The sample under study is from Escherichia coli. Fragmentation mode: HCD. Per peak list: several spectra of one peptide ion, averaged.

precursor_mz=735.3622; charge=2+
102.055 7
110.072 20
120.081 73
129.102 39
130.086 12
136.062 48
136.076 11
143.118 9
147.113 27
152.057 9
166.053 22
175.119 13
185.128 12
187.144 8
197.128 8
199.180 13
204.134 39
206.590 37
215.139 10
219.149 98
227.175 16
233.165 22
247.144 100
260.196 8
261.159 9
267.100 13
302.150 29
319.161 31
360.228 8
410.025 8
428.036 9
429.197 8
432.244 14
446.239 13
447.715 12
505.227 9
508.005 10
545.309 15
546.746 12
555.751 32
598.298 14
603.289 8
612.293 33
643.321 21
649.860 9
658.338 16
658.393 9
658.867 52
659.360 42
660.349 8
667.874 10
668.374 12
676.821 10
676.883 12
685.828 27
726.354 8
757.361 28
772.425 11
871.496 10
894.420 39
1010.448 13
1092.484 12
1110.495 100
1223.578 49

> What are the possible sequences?
VFITDHNHGSFK[Crotonyl] (confident)

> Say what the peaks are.
110.072  H immonium
120.081  F immonium
197.128  y1-18
215.139  y1
219.149  a2
233.165  int FI-28
247.144  b2
261.159  int FI
360.228  b3
447.715  y7^2+
505.227  y8^2+
546.746  y9-18^2+
555.751  y9^2+
603.289  y10-18^2+
612.293  y10^2+
643.321  y5
676.821  y11-18^2+
685.828  y11^2+
726.354  prec-18^2+
757.361  y6
894.420  y7
1092.484  y9-18
1110.495  y9
1223.578  y10

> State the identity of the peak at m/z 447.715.
The identity of the m/z 447.715 peak is y7^2+: the last 7 residues (HNHGSFK), charge 2+.

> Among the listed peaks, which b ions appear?
b2 and b3.

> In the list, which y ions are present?
y1, y5, y6, y7, y8, y9, y10 and y11.

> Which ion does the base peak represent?
Ion y9 is the peak at m/z 1110.495: the last 9 residues (TDHNHGSFK), charge 1+.